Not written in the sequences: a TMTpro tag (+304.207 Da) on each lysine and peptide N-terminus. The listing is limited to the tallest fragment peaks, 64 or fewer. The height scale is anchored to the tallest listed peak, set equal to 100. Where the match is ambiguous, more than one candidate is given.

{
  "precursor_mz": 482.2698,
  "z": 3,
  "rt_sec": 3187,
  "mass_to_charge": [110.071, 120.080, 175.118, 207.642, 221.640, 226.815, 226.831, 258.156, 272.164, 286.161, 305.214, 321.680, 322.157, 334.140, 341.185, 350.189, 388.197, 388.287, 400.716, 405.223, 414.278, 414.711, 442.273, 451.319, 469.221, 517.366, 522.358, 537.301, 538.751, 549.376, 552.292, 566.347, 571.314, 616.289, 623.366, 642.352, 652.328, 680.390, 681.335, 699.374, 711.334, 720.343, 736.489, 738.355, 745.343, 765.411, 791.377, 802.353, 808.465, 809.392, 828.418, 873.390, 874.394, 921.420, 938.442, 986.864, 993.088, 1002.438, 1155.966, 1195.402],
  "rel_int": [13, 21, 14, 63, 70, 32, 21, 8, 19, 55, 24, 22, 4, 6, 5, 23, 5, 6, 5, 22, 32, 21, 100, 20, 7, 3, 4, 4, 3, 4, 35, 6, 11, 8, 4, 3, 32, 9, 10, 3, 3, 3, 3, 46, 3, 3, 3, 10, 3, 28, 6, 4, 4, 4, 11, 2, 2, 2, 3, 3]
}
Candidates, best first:
* TMDIGGDK: very likely, 90%
Mods: only the fixed ones
Precursor mass error: -0.9 ppm
Matched intensity: 11%
Cleavages seen: 6 of 7
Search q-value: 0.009
Neutral mass: 1443.788 Da
Order taken from the database: T1-M2
Marked peaks: 451.32 y1, 566.35 y2, 623.37 y3, 680.39 y4, 537.30 b2, 652.33 b3, 765.41 b4, 305.21 whole tag

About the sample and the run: Digestion: trypsin. Data acquired on Orbitrap Fusion Lumos.